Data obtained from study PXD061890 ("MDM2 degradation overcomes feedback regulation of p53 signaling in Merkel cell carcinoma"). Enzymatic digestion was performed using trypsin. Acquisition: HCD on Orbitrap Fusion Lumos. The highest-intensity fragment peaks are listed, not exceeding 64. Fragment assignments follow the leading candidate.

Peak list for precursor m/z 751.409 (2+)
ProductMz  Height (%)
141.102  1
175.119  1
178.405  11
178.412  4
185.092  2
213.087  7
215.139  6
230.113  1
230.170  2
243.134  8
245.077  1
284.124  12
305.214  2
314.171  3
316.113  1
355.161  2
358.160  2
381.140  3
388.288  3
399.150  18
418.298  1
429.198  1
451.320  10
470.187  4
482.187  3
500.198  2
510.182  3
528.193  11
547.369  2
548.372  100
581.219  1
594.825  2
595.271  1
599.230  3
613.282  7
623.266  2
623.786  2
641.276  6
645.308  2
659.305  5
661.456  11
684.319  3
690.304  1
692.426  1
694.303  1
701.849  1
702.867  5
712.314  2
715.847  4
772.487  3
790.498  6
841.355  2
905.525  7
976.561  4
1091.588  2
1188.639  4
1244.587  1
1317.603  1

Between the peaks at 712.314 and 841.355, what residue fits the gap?
The observed gap, 129.041, agrees with the residue mass of glutamate (E), 129.043.

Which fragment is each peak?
[(185.092, "int(PD-CO)"), (213.087, "int(PD)"), (215.139, "a2"), (243.134, "b2"), (245.077, "int(DE)"), (284.124, "int(APD)"), (305.214, "intact tag"), (314.171, "b3"), (316.113, "int(ADE)"), (355.161, "int(APDA)"), (358.160, "int(DEL)"), (399.150, "int(PDAD)"), (429.198, "int(ADEL)"), (451.320, "y1"), (528.193, "int(PDADE)"), (548.372, "y2"), (594.825, "y8^2+"), (641.276, "int(PDADEL)"), (661.456, "y3"), (684.319, "a7"), (694.303, "b7-H2O"), (712.314, "b7"), (772.487, "y4-H2O"), (790.498, "y4"), (841.355, "b8"), (905.525, "y5"), (976.561, "y6"), (1091.588, "y7"), (1188.639, "y8")]

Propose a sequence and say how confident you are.
1. LEAPDADELPK[TMTpro] - firm, 99%

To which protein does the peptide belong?
Aconitate hydratase, mitochondrial (ACO2, Q99798), residues 524 to 534.